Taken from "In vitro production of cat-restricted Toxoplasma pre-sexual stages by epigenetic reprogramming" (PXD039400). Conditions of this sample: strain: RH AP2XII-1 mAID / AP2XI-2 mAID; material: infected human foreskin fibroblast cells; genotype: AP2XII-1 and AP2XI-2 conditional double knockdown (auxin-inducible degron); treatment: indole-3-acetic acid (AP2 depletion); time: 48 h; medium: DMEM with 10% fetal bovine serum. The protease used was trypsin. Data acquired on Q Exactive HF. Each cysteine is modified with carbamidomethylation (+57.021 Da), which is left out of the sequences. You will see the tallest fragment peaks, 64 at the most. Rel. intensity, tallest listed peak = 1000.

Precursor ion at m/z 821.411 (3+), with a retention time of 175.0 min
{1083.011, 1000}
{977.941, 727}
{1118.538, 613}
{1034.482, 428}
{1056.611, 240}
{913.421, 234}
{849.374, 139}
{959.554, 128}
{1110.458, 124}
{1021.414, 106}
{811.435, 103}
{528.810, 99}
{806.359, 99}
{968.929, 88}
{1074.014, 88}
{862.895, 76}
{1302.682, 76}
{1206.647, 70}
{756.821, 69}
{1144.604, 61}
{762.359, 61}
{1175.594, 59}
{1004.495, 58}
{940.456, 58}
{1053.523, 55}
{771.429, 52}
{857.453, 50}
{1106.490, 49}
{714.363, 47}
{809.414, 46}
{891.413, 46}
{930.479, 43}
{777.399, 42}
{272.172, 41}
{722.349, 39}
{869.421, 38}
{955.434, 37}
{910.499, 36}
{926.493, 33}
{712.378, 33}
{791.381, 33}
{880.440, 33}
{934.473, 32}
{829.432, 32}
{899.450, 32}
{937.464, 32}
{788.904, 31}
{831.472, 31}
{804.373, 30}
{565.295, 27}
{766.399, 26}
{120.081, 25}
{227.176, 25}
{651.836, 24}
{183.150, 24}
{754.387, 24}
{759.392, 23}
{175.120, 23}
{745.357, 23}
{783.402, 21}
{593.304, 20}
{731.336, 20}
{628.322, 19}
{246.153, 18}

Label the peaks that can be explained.
175.120  y_1
849.374  y_8
1021.414  y_10
756.821  y_14^2+
806.359  y_15^2+
862.895  y_16^2+
913.421  y_17^2+
977.941  y_18^2+
1034.482  y_19^2+
1083.011  y_20^2+
1118.538  y_21^2+
227.176  b_2
968.929  y_18-H2O^2+
1074.014  y_20-H2O^2+

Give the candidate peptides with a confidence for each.
LLAPIETLVYRGDGDSGEQSEGR
Estimated confidence: very strong

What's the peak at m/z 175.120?
m/z 175.120 is labelled y_1, which refers to the last residue (R), charge 1+.

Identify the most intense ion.
For m/z 1083.011, the assignment is y_20^2+: the last 20 residues (PIETLVYRGDGDSGEQSEGR), charge 2+.

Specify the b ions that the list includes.
b2.

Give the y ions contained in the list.
y1, y8, y10, y14, y15, y16, y17, y18, y19, y20 and y21.